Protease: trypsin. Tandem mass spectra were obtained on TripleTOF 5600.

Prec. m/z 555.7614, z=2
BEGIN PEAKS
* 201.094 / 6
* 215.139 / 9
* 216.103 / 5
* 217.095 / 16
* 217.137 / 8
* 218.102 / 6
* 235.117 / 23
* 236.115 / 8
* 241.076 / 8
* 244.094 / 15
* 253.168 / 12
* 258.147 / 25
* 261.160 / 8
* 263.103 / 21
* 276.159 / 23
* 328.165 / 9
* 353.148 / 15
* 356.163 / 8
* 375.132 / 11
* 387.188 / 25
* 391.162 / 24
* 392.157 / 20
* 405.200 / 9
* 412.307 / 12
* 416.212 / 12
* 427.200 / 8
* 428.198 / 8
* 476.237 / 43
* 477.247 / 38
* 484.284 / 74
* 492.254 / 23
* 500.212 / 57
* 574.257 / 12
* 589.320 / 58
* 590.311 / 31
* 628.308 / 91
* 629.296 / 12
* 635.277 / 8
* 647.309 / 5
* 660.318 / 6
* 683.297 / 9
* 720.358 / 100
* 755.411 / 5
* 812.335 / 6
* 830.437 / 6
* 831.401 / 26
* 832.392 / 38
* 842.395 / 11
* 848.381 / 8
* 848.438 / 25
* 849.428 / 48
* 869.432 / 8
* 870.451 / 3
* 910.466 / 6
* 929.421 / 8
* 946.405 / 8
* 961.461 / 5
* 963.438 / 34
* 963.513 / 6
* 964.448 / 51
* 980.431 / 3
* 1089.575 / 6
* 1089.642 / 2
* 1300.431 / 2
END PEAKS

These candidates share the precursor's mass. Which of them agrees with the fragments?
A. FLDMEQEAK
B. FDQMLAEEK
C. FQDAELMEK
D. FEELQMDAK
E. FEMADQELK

Choice B, FDQMLAEEK.

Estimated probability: 0.99
Peak identities:
* 720.36 = y6
* 589.32 = y5
* 476.24 = y4
* 831.40 = y7-NH3
* 258.15 = y2-H2O
* 387.19 = y3-H2O
* 391.16 = b3
* 276.16 = y2
* 263.10 = b2
* 375.13 = internal-DQM
* 405.20 = y3
* 946.41 = b8-H2O